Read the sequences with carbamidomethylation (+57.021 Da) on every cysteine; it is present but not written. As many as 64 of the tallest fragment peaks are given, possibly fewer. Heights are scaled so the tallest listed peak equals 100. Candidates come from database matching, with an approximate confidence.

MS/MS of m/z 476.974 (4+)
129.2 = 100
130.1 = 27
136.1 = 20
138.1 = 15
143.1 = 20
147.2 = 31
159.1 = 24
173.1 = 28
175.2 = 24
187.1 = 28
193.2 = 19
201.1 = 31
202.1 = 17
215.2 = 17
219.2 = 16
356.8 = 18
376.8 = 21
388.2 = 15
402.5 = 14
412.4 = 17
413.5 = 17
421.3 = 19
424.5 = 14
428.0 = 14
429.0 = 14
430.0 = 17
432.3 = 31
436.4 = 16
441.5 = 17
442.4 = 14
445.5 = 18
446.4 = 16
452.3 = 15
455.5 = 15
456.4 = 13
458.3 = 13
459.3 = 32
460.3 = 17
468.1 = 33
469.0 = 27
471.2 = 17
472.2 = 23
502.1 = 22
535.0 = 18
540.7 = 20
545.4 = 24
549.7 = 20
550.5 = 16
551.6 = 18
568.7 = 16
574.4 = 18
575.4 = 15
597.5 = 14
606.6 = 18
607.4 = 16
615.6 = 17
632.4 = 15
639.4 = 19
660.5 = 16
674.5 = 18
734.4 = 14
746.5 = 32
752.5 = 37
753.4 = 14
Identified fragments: {"147.2": "y1", "388.2": "y3", "632.4": "y5", "574.4": "y9^2+", "660.5": "y11^2+", "746.5": "y13^2+", "187.1": "b2", "471.2": "b5", "129.2": "y1-H2O", "159.1": "a2"}
Hits:
- DAVKGDGDEEEKEDQLK, 99%
Chemical formula: C77H125N21O35; Theoretical neutral mass: 1903.8647 Da; Intensity explained: 22%; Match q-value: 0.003; From protein: Translocon-associated protein subunit alpha (A0A913XXX3); Protein positions: 77-93; Residues the ladder does not order: D1-A2, V3-K4, G7-D8, E9-K12, E13-D14, Q15-L16

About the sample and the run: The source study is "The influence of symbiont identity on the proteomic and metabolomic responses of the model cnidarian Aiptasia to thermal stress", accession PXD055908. Source species: Exaiptasia diaphana. Recorded for this sample: material: host tissue fraction (symbionts removed). Digestion protease: trypsin. MS/MS on Orbitrap Fusion Lumos, fragmentation by HCD. Fragment m/z values are accurate only to about 0.5.